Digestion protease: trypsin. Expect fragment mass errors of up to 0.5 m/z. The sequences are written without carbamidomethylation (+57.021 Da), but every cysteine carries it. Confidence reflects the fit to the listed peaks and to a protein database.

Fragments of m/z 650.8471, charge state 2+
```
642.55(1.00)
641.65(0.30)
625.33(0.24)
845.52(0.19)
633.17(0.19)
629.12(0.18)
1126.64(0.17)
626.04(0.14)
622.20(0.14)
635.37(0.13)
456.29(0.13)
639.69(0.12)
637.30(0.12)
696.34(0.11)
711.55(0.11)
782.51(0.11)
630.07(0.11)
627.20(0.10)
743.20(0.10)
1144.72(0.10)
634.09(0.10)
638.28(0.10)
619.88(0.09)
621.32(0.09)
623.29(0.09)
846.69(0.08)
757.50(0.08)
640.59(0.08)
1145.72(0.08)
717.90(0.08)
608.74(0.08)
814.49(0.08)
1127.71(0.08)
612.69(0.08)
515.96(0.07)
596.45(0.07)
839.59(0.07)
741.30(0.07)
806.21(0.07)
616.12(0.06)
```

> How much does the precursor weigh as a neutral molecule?
Taking the proton mass 1.00728 off the m/z and then multiplying by 2 gives 1299.680 Da.

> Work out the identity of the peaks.
mz,ion
845.52,y9
1144.72,y12
456.29,b4
711.55,b7
782.51,b8
839.59,b9
1126.64,b12
757.50,y8-NH3
641.65,p-H2O++
846.69,y9 isotope
1145.72,y12 isotope

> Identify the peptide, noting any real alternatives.
RVAEALAAGGTER, 99%

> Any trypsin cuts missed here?
Uncut after R1; total 1.

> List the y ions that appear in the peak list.
y9 and y12.

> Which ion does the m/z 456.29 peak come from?
Ion: b4. m/z: 456.29. Corresponds to the first 4 residues (RVAE), charge 1+.

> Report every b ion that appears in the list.
b4, b7, b8, b9 and b12.